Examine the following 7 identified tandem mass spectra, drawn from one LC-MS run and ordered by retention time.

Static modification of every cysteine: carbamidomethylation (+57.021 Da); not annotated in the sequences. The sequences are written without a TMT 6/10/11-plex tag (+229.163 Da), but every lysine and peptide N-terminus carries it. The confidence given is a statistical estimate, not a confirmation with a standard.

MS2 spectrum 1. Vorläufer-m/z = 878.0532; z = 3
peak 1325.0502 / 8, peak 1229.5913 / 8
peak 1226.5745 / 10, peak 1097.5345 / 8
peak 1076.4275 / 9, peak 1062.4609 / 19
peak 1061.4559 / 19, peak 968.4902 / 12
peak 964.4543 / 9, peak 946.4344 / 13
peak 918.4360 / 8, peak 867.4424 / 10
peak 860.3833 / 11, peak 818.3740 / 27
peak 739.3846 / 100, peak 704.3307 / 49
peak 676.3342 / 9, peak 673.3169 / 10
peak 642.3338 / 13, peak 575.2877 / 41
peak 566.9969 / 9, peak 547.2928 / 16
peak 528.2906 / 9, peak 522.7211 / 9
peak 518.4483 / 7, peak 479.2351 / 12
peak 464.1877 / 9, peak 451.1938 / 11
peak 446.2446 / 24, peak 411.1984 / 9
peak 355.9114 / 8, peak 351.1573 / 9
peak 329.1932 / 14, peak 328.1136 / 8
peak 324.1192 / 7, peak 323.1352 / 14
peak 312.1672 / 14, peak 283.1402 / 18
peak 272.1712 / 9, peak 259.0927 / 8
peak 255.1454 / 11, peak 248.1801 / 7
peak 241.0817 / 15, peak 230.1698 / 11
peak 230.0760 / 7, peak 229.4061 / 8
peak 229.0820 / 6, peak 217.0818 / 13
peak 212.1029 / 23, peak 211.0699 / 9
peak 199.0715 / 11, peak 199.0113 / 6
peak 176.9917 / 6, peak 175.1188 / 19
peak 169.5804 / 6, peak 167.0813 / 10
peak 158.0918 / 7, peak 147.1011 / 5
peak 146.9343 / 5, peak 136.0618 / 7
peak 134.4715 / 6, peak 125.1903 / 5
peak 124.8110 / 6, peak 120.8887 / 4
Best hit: SEEENQDESEEETQPNAQGPR [secure]
Fragment annotation: y1 at 175.1188 | y2 at 272.1712 | y3 at 329.1932 | y5 at 528.2906 | y6 at 642.3338 | y7 at 739.3846 | y8 at 867.4424 | y9 at 968.4902 | y10 at 1097.5345 | y11 at 1226.5745 | b2 at 446.2446 | b3 at 575.2877 | b4 at 704.3307 | b5 at 818.3740 | b6 at 946.4344 | b7 at 1061.4559 | y1-17 at 158.0918 | y2-17 at 255.1454 | y3-17 at 312.1672 | a3 at 547.2928 | a4 at 676.3342 | a6 at 918.4360 | int. ES-18 at 199.0715 | int. PN at 212.1029 | int. ES at 217.0818 | int. EE-18 at 241.0817 | int. EE at 259.0927 | int. PNA at 283.1402 | int. QPNA at 411.1984 | whole tag at 230.1698 | b7 isotope at 1062.4609

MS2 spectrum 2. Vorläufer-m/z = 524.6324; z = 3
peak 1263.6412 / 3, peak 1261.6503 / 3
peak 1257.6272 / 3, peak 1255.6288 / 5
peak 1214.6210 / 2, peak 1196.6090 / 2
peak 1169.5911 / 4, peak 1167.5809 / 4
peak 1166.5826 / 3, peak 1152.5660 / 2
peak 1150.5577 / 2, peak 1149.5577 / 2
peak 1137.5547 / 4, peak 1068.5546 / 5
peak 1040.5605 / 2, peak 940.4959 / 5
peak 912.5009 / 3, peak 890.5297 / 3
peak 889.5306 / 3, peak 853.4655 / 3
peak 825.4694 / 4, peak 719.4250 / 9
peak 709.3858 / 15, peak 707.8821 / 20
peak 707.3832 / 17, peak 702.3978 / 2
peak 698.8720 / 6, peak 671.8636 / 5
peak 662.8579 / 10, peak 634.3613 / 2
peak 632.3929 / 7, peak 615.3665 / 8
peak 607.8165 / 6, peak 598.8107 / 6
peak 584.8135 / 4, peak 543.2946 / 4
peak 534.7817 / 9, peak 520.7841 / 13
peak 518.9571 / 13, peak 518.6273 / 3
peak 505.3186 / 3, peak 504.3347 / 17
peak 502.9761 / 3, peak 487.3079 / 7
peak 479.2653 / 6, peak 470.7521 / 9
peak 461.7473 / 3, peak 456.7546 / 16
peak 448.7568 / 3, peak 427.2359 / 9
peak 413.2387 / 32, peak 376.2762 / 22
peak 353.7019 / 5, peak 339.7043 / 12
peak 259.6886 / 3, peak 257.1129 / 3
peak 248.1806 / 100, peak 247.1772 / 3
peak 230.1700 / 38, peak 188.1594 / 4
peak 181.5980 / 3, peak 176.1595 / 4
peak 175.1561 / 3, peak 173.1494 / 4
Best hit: LQQEPDGAGAK [probable]
Fragment annotation: y1 at 376.2762 | y3 at 504.3347 | y5 at 632.3929 | b5 at 825.4694 | b6 at 940.4959 | b8 at 1068.5546 | b10 at 1196.6090 | y3-17 at 487.3079 | y5-17 at 615.3665 | a6 at 912.5009 | a8 at 1040.5605 | prec-18^3 at 518.6273 | prec-17^3 at 518.9571 | whole tag at 230.1700

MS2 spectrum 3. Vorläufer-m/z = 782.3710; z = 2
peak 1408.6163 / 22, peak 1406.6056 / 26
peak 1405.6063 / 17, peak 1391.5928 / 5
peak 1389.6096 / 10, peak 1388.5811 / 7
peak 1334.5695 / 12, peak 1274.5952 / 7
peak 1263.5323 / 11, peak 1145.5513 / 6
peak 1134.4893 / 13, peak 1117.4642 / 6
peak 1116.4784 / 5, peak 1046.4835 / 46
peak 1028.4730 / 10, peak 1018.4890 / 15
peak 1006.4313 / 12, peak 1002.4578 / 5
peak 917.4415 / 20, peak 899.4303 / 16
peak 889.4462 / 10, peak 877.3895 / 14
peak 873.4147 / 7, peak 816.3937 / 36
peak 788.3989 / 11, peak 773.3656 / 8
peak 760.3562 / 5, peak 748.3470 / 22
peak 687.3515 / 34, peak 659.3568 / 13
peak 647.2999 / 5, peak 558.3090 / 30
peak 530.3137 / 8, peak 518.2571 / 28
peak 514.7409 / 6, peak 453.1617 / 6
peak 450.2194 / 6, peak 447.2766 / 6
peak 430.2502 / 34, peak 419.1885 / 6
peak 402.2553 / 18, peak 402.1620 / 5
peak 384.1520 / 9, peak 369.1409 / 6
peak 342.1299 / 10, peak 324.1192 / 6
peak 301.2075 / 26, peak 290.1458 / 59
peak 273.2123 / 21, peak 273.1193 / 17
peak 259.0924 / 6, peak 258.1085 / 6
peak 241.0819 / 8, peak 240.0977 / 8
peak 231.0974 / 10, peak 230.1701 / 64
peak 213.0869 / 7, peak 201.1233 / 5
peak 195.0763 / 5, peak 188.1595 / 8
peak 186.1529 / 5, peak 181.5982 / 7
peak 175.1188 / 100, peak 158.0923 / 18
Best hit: AEQEETEVEDR [secure]
Fragment annotation: y1 at 175.1188 | y2 at 290.1458 | y3 at 419.1885 | y4 at 518.2571 | y5 at 647.2999 | y6 at 748.3470 | y7 at 877.3895 | y8 at 1006.4313 | y9 at 1134.4893 | y10 at 1263.5323 | b1 at 301.2075 | b2 at 430.2502 | b3 at 558.3090 | b4 at 687.3515 | b5 at 816.3937 | b6 at 917.4415 | b7 at 1046.4835 | b8 at 1145.5513 | b9 at 1274.5952 | b10 at 1389.6096 | y1-17 at 158.0923 | y2-17 at 273.1193 | y3-17 at 402.1620 | y9-18 at 1116.4784 | y9-17 at 1117.4642 | b6-18 at 899.4303 | b7-18 at 1028.4730 | a1 at 273.2123 | a2 at 402.2553 | a3 at 530.3137 | a4 at 659.3568 | a5 at 788.3989 | a6 at 889.4462 | a7 at 1018.4890 | prec-18^2 at 773.3656 | int. ET-18 at 213.0869 | int. ET at 231.0974 | int. EQ-18 at 240.0977 | int. EE-18 at 241.0819 | int. EQ at 258.1085 | int. EE at 259.0924 | whole tag at 230.1701

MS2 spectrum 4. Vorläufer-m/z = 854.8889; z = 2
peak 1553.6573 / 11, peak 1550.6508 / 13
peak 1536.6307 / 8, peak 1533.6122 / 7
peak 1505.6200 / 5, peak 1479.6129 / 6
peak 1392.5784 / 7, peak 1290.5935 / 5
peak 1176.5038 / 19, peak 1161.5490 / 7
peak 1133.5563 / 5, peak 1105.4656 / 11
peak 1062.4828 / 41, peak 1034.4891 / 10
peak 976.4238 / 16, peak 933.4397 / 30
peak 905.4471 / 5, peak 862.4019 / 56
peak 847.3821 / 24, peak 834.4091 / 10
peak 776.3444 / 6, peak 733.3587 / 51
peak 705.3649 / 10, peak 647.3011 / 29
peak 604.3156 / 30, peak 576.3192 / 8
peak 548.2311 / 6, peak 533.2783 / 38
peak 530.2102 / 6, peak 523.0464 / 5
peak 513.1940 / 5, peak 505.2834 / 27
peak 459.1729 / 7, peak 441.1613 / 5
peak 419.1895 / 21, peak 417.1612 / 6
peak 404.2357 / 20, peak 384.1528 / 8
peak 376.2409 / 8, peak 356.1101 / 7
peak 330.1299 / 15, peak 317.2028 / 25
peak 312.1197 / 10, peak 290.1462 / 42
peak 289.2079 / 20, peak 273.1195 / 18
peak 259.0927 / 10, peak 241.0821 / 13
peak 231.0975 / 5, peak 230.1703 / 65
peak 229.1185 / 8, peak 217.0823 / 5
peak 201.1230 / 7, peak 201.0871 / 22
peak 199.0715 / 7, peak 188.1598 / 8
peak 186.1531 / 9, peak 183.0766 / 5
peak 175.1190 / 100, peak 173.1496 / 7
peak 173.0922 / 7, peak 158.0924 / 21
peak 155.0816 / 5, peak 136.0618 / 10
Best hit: SSEAEEAEVEEDR [secure]
Fragment annotation: y1 at 175.1190 | y2 at 290.1462 | y3 at 419.1895 | y4 at 548.2311 | y5 at 647.3011 | y6 at 776.3444 | y7 at 847.3821 | y8 at 976.4238 | y9 at 1105.4656 | y10 at 1176.5038 | y12 at 1392.5784 | b1 at 317.2028 | b2 at 404.2357 | b3 at 533.2783 | b4 at 604.3156 | b5 at 733.3587 | b6 at 862.4019 | b7 at 933.4397 | b8 at 1062.4828 | b9 at 1161.5490 | b10 at 1290.5935 | y1-17 at 158.0924 | y2-17 at 273.1195 | a1 at 289.2079 | a2 at 376.2409 | a3 at 505.2834 | a4 at 576.3192 | a5 at 705.3649 | a6 at 834.4091 | a7 at 905.4471 | a8 at 1034.4891 | a9 at 1133.5563 | int. EA-28 at 173.0922 | int. EA-18 at 183.0766 | int. SE-18 at 199.0715 | int. EA at 201.0871 | int. EV-28 at 201.1230 | int. SE at 217.0823 | int. EV at 229.1185 | int. EE-28 at 231.0975 | int. EE-18 at 241.0821 | int. EE at 259.0927 | int. EAE-18 at 312.1197 | int. EAE at 330.1299 | int. SEAE at 417.1612 | int. EAEE at 459.1729 | whole tag at 230.1703

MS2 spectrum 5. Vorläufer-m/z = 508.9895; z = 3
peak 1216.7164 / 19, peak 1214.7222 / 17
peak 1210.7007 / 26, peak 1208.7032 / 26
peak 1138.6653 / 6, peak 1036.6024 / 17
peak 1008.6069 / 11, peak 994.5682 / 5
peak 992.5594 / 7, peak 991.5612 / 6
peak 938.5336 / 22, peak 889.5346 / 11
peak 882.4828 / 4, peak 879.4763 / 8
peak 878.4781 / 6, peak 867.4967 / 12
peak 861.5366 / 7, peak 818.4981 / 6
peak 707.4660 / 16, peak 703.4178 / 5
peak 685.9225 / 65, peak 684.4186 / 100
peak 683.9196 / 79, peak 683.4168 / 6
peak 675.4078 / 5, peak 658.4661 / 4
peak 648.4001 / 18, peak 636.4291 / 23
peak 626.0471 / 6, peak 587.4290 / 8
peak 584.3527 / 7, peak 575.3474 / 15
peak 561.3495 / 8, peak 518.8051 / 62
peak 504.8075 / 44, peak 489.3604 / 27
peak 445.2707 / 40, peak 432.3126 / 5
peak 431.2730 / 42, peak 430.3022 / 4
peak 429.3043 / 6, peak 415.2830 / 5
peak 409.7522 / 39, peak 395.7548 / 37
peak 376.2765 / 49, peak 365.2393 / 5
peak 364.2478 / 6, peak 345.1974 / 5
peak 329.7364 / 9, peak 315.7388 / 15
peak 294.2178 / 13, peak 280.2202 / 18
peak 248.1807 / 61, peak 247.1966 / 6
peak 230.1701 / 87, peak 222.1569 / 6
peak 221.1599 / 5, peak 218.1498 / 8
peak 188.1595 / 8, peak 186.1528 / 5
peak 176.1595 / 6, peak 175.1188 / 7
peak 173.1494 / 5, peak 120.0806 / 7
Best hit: KACAFIK [secure]
Fragment annotation: y1 at 376.2765 | y2 at 489.3604 | y3 at 636.4291 | y4 at 707.4660 | y5 at 867.4967 | y6 at 938.5336 | b1 at 587.4290 | b1^2 at 294.2178 | b2 at 658.4661 | b2^2 at 329.7364 | b3 at 818.4981 | b3^2 at 409.7522 | b4 at 889.5346 | b4^2 at 445.2707 | b5 at 1036.6024 | b5^2 at 518.8051 | b6^2 at 575.3474 | a4 at 861.5366 | a5 at 1008.6069 | F immonium at 120.0806 | whole tag at 230.1701

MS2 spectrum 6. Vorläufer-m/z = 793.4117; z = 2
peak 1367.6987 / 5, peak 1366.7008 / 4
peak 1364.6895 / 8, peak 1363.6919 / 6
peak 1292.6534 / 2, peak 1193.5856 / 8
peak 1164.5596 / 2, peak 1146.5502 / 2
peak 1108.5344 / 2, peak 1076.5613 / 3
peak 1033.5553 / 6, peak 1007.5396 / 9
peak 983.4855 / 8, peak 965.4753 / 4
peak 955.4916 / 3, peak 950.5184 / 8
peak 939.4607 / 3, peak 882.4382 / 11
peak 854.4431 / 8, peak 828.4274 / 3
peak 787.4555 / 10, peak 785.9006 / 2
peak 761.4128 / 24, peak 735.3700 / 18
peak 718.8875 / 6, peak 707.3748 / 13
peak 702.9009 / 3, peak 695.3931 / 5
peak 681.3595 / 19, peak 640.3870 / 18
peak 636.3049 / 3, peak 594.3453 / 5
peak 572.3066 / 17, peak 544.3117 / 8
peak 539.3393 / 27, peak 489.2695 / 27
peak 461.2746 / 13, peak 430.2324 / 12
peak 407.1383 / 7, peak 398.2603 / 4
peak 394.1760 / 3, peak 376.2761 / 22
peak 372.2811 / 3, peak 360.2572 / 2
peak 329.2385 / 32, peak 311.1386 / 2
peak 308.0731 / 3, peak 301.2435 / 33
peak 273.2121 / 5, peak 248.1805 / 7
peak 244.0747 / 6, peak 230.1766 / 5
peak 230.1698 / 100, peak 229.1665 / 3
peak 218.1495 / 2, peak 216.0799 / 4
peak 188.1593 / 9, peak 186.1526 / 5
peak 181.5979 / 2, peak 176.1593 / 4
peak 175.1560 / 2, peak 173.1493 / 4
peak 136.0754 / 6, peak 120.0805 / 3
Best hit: VCM(ox)YFTYK [secure]
Fragment annotation: y1 at 376.2761 | y2 at 539.3393 | y3 at 640.3870 | y4 at 787.4555 | y5 at 950.5184 | b1 at 329.2385 | b2 at 489.2695 | b3 at 636.3049 | y6-64 at 1033.5553 | y7-64 at 1193.5856 | b3-64 at 572.3066 | b4-64 at 735.3700 | b5-64 at 882.4382 | b6-64 at 983.4855 | b7-64 at 1146.5502 | a1 at 301.2435 | a2 at 461.2746 | prec-64^2 at 761.4128 | F immonium at 120.0805 | Y immonium at 136.0754 | whole tag at 230.1698

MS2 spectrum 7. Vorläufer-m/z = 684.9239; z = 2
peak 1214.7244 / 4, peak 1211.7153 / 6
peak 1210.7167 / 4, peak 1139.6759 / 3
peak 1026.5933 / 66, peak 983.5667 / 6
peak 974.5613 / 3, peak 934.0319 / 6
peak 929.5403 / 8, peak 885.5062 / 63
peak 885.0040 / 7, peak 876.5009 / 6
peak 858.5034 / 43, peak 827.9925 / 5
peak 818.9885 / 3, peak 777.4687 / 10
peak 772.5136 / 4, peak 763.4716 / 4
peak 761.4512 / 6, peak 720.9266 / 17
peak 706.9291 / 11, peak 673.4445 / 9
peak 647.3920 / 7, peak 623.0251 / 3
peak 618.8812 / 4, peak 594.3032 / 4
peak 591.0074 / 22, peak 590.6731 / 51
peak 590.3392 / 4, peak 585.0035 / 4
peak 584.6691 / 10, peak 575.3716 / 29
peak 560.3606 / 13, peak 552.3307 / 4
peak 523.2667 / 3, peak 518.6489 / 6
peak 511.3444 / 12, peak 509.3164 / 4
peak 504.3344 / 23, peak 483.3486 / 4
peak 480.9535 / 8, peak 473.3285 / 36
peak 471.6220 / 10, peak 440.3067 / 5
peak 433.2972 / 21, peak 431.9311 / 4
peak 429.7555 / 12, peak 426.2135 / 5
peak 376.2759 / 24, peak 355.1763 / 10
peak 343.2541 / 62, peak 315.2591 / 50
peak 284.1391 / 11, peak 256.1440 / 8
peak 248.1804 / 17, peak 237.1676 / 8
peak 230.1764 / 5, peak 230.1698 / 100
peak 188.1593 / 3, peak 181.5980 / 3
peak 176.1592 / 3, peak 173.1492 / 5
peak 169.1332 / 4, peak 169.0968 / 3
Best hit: IPAPWAAGK [secure]
Fragment annotation: y1 at 376.2759 | y2 at 433.2972 | y3 at 504.3344 | y4 at 575.3716 | y5 at 761.4512 | y6 at 858.5034 | y6^2 at 429.7555 | y7 at 929.5403 | y8 at 1026.5933 | b1 at 343.2541 | b2 at 440.3067 | b3 at 511.3444 | a1 at 315.2591 | a3 at 483.3486 | int. PA at 169.0968 | int. PW-28 at 256.1440 | int. PW at 284.1391 | int. APW at 355.1763 | int. APWA at 426.2135 | int. PAPWA at 523.2667 | int. PAPWAA at 594.3032 | whole tag at 230.1698

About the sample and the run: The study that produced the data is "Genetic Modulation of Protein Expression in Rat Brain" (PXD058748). The sample derives from Rattus norvegicus. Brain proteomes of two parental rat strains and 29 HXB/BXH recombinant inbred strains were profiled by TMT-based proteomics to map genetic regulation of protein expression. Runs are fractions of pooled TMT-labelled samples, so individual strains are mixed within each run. The sample: material: whole brain. The protease used was trypsin. Fragment spectra were generated by HCD and measured on Orbitrap Fusion.